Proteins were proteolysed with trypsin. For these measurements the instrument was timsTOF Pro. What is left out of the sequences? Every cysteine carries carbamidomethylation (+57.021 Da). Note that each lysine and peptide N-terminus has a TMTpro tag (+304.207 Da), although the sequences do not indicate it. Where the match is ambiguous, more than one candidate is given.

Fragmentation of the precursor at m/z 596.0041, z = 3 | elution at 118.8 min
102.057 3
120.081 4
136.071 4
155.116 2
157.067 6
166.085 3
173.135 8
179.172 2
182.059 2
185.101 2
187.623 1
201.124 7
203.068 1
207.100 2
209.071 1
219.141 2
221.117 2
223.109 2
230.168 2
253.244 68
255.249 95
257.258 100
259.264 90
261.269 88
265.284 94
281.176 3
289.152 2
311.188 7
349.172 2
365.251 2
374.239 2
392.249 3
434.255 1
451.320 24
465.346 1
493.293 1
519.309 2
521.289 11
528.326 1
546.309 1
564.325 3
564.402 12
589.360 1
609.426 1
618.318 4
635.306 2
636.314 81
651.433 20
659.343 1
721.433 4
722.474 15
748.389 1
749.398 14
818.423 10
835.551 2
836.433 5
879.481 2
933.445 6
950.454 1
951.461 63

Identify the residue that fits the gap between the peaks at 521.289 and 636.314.
Gap of 115.025 observed, consistent with residue mass 115.027 for aspartate (D).

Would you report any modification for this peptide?
No, nothing to report.

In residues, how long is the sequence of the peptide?
It has 11 residues.

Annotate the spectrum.
b(1)+: 392.249
y(1)+: 451.320
a(2)+: 493.293
y(7)++: 519.309
b(2)+: 521.289
y(2)+: 564.402
b(3)+: 636.314
y(3)+: 651.433
y(4)+: 722.474
b(4)+: 749.398
b(5)-H2O+: 818.423
y(5)+: 835.551
b(5)+: 836.433
b(6)-H2O+: 933.445
b(6)+: 951.461

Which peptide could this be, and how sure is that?
SEDLSDIASLK
Conf.: 0.99

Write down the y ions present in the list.
y1, y2, y3, y4, y5 and y7.

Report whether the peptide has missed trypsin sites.
Count: 0.